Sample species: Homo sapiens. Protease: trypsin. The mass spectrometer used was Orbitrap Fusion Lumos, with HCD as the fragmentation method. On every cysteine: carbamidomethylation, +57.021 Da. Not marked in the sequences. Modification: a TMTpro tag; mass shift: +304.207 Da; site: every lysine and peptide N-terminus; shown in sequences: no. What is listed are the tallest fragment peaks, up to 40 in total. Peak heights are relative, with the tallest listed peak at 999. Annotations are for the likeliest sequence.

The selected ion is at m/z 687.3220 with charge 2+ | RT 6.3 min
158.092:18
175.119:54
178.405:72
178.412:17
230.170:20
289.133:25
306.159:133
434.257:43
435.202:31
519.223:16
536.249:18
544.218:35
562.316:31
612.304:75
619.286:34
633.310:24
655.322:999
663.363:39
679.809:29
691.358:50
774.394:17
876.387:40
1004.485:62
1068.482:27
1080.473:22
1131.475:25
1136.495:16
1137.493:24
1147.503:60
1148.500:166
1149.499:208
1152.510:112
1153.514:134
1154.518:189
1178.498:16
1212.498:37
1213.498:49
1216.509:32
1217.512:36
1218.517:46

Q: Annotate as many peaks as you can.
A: [(158.092, "y1-NH3"), (175.119, "y1"), (289.133, "y2-NH3"), (306.159, "y2"), (434.257, "b1"), (435.202, "y3"), (519.223, "y4-NH3"), (536.249, "y4"), (562.316, "b2"), (619.286, "y5-CH4SO"), (655.322, "p-CH4SO++"), (663.363, "a3"), (691.358, "b3"), (774.394, "b4-CH4SO"), (876.387, "y7-CH4SO"), (1004.485, "b6-CH4SO"), (1068.482, "b6")]

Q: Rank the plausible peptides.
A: EQEM(+15.99)TEMR (99%)

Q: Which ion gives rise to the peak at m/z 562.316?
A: It is b2 at m/z 562.316: the first 2 residues (EQ), charge 1+.